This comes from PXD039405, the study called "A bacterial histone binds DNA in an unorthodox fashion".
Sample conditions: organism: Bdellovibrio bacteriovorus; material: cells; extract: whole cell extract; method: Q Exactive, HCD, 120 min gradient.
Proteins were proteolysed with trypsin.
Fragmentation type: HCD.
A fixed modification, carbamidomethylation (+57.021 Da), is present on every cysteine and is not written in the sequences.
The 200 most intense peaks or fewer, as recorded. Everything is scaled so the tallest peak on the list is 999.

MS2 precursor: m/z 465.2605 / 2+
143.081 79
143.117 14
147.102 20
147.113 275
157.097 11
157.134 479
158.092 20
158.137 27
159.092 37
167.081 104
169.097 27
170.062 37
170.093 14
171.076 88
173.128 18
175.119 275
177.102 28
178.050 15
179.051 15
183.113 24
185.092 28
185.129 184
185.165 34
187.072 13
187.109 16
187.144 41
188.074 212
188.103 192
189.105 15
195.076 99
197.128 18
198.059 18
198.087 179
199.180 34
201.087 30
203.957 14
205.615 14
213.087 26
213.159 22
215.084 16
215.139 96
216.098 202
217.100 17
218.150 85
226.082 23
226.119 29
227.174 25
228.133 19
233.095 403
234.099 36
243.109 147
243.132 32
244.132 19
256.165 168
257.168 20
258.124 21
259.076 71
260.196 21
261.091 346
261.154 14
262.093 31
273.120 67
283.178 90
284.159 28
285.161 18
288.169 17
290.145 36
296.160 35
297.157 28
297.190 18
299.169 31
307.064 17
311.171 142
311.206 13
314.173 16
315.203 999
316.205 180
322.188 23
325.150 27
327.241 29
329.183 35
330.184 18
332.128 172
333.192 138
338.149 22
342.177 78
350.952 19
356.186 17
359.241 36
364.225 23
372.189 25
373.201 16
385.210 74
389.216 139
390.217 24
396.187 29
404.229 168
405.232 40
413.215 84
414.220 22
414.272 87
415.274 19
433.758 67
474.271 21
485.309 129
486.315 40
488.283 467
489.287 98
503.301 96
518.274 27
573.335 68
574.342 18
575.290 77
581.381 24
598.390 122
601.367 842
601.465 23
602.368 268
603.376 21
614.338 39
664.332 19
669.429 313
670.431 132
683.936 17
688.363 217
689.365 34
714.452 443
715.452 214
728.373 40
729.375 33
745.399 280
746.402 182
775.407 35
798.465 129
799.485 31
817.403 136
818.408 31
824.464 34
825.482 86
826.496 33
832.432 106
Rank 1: MEALAVPAK 99%
Elemental formula: C41H72N10O12S | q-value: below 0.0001 | Taxon: Bdellovibrio bacteriovorus | Observed mass: 928.506 Da | Residues the ladder does not order: none
Marked peaks: 147.113 y1 | 218.150 y2 | 233.095 a2 | 234.099 a2+i | 256.165 int ALA | 257.168 int ALA+i | 261.091 b2 | 262.093 b2+i | 296.160 int EAL-18 | 297.190 y3-18 | 314.173 int EAL | 315.203 y3 | 316.205 y3+i | 332.128 b3 | 385.210 int EALA | 414.272 y4 | 415.274 y4+i | 485.309 y5 | 486.315 y5+i | 598.390 y6 | 669.429 y7 | 670.431 y7+i | 798.465 y8
Likely also present: NTIIVVDR, charge 2, m/z 465.27; its peaks: 175.119 y1 | 216.098 b2 | 290.145 y2 | 329.183 b3 | 389.216 y3 | 488.283 y4 | 601.367 y5 | 714.452 y6